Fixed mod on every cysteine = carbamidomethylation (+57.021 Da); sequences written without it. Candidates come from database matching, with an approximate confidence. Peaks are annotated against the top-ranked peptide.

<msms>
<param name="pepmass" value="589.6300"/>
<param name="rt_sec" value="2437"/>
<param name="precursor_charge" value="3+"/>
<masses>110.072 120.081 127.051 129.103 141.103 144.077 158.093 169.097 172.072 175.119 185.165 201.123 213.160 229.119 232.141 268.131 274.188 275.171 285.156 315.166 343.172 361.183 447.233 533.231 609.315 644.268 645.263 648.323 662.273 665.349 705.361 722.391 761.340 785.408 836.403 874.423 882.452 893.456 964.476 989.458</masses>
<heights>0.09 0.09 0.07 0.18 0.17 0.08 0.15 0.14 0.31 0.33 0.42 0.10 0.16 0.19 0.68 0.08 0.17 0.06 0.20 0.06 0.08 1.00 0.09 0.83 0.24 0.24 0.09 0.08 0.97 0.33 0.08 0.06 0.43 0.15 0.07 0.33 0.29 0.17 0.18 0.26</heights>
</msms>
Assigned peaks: 175.119 is y1; 232.141 is y2; 361.183 is y3; 533.231 is y5; 662.273 is y6; 761.340 is y7; 874.423 is y8; 989.458 is y9; 665.349 is b5; 893.456 is b7; 447.233 is b7(2+); 158.093 is y1-17; 343.172 is y3-18; 644.268 is y6-18; 648.323 is b5-17; 609.315 is b10-17(2+); 185.165 is internal LV-28; 201.123 is internal ID-28; 213.160 is internal LV; 229.119 is internal ID; 110.072 is Imm-H
Putative peptide: EELRHIDLVEGDEGR
Conf.: secure
Alternative assignments: none
Elemental formula: C73H119N23O28 | Matched intensity: 74% | Bond coverage: 9 of 14 | Source protein: Hexokinase-1 (HK1, P19367) | Protein positions: 240-254 | Species: Homo sapiens

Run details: organism=Homo sapiens. The experiment used HCD for fragmentation.